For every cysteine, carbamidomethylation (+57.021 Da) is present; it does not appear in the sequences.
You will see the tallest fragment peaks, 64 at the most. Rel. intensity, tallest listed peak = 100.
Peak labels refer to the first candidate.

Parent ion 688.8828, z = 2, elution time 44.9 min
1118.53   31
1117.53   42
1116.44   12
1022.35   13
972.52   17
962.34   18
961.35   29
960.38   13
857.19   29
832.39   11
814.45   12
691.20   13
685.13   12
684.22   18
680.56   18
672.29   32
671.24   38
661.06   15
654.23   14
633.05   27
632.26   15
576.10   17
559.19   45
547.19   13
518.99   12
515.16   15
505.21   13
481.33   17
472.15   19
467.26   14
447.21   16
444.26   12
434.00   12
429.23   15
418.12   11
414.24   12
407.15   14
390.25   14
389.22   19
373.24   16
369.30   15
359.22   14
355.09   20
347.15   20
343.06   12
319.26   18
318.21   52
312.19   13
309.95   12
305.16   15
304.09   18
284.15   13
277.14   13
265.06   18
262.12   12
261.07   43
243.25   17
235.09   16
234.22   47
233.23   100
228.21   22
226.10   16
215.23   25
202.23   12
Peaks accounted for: {"347.15": "y3 +LSK", "547.19": "y5 +TV", "684.22": "y6 +H", "960.38": "y8 +FE", "1116.44": "y10 +GV", "559.19": "y10^2", "632.26": "y11^2 +F", "261.07": "b2 +IF", "318.21": "b3 +G", "429.23": "y4-NH3", "233.23": "a2", "389.22": "a4"}
Sequence: IFGVFEHTVLSK
P(correct): 99%
Mods: none
Precursor mass error: +0.8 ppm
Intensity explained: 28%
From protein: Homoserine O-acetyltransferase (metAA, P54167)
Location: 164-175
Residues whose order the peaks leave open: F5-E6, T8-V9, L10-K12

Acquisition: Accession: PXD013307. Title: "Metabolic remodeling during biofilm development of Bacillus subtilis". Sample source (organism): Bacillus subtilis subsp. subtilis NCIB 3610 = ATCC 6051 = DSM 10. Conditions of this sample: strain: NCIB 3610; material: pellicle biofilm cells; time: 32 h. Enzyme: trypsin. Fragmentation was carried out by HCD. Low-resolution MS/MS; allow 0.5 m/z on fragment masses.